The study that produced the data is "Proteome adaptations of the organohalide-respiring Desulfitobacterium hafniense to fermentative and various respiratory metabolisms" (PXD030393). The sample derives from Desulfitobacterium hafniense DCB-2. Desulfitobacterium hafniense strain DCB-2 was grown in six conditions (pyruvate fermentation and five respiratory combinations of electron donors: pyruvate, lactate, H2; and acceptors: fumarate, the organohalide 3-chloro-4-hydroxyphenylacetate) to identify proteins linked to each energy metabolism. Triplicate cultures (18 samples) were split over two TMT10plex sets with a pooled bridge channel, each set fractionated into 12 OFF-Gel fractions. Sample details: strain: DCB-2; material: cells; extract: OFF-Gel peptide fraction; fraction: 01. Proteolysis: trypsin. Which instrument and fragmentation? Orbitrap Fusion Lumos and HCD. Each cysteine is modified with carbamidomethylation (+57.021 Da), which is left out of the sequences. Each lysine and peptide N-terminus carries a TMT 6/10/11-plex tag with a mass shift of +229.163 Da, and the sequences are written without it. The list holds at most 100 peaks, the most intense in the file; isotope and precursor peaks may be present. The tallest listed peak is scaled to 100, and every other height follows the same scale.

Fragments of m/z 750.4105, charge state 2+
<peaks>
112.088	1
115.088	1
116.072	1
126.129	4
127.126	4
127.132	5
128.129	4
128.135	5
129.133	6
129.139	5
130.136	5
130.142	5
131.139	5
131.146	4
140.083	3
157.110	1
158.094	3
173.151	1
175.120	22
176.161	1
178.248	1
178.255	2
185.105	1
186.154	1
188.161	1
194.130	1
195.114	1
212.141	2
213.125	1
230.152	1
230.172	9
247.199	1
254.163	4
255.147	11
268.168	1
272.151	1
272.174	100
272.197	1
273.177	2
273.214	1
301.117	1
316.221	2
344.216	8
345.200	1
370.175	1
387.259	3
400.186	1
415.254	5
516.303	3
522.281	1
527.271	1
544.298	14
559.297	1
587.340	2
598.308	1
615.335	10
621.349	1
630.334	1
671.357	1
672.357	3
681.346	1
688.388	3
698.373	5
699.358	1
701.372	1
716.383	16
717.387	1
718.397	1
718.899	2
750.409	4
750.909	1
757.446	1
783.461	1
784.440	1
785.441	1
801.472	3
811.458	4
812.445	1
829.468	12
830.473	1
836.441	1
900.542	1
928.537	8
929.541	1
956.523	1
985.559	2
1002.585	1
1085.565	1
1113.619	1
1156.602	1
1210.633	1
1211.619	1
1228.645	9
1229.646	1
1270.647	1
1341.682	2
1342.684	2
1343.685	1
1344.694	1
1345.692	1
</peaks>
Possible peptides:
#1 NAEATLVGQDPR - 0.99
Theoretical neutral mass: 1498.7943 Da; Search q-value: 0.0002; Protein: 2-alkenal reductase (Dhaf_4915, B8G0H3); Position in protein: 147-158; Neutral mass: 1498.806 Da; Residues the ladder does not order: none
Fragment annotation:
Imm-R-NH3	112.088
reporter	126.129
reporter	127.126
reporter	127.132
reporter	128.129
reporter	128.135
reporter	129.133
reporter	129.139
reporter	130.136
reporter	130.142
reporter	131.139
reporter	131.146
y1-H2O	157.110
y1-NH3	158.094
y1	175.120
whole tag	230.172
y2-H2O	254.163
y2-NH3	255.147
y2	272.174
y2 M+1	273.177
int(GQD)	301.117
a1	316.221
b1	344.216
y3-NH3	370.175
a2	387.259
int(VGQD)	400.186
b2	415.254
a3	516.303
b3-NH3	527.271
b3	544.298
a4	587.340
b4-NH3	598.308
b4	615.335
y6	671.357
a5	688.388
b5-H2O	698.373
b5-NH3	699.358
b5	716.383
b5 M+1	717.387
b5 M+2	718.397
precursor^2	750.409
precursor^2 M+1	750.909
y7	784.440
a6	801.472
b6-H2O	811.458
b6-NH3	812.445
b6	829.468
b6 M+1	830.473
a7	900.542
b7	928.537
b7 M+1	929.541
y9	956.523
b8	985.559
y10	1085.565
b9	1113.619
y11	1156.602
b10-H2O	1210.633
b10-NH3	1211.619
b10	1228.645
b10 M+1	1229.646